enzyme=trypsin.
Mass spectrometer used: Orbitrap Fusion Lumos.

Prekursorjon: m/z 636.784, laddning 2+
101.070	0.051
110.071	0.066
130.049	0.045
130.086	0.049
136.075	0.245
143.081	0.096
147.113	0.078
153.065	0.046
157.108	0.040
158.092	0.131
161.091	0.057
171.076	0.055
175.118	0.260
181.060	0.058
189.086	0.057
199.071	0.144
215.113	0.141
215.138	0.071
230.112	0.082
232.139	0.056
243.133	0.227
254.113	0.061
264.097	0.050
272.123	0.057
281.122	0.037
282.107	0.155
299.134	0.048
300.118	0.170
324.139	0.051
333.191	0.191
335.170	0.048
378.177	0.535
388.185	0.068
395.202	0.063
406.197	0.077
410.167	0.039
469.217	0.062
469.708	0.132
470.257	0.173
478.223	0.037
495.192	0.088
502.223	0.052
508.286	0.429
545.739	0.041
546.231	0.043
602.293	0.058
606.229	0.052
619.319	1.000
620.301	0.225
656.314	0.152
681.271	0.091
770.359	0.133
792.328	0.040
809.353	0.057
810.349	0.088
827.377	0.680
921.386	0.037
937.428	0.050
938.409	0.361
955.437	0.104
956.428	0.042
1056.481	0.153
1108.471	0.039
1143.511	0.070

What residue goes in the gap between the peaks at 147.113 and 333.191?
The observed gap, 186.078, agrees with the residue mass of tryptophan (W), 186.079.

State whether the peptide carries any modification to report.
Reportable modification: yes; acetylation on the N-terminus.

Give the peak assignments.
147.113,y_1 +K
333.191,y_2 +W
470.257,y_3 +H
656.314,y_5 +GE
770.359,y_6 +N
827.377,y_7 +G
955.437,y_8 +Q
478.223,y_8++
1056.481,y_9 +T
1143.511,y_10 +S
130.049,b_1 +(ac)-S
130.086,y_1-NH3
809.353,y_7-H2O
810.349,y_7-NH3
937.428,y_8-H2O
938.409,y_8-NH3
469.217,y_8-H2O++
469.708,y_8-NH3++
199.071,b_2-H2O
300.118,b_3-H2O
189.086,a_2
101.070,Q immonium
110.071,H immonium

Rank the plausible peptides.
  (ac)-SSTQGNGEHWK	99%